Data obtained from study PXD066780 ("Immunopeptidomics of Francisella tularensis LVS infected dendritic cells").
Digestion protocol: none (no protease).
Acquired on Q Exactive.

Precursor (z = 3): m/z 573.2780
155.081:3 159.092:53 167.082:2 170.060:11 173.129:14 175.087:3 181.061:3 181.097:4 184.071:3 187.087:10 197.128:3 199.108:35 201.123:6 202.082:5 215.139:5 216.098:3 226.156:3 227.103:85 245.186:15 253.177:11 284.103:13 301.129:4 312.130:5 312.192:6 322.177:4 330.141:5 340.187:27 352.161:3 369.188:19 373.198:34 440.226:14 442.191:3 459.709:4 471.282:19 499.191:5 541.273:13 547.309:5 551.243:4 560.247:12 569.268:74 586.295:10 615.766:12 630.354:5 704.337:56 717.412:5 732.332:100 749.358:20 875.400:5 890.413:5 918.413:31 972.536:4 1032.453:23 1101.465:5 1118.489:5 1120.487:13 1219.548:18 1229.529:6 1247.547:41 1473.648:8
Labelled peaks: 245.186 is y(2) +IL | 471.282 is y(4) +PE | 369.188 is b(3) +RPD | 440.226 is b(4) +A | 569.268 is b(5) +E | 732.332 is b(6) +Y | 918.413 is b(7) +W | 459.709 is b(7)(2+) | 1032.453 is b(8) +N | 560.247 is b(9)(2+) +S | 1247.547 is b(10) +Q | 1473.648 is b(12) +PE | 352.161 is b(3)-17 | 551.243 is b(9)-18(2+) | 1229.529 is b(10)-18 | 615.766 is b(10)-17(2+) | 541.273 is a(5) | 704.337 is a(6) | 890.413 is a(7) | 1219.548 is a(10) | 184.071 is int. NS-18 | 199.108 is int. PE-28 | 202.082 is int. NS | 216.098 is int. SQ | 227.103 is int. PE | 301.129 is int. WN | 312.130 is int. NSQ-18 | 322.177 is int. PEI-18 | 330.141 is int. NSQ | 340.187 is int. PEI | 442.191 is int. SQPE | 159.092 is Imm-W
Peptide call: RPDAEYWNSQPEIL (prob. 0.99)
Molecular formula: C77H112N20O25
Calculated monoisotopic mass: 1716.8107 Da
Error: +0.8 ppm
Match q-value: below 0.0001
Measured neutral mass: 1716.812 Da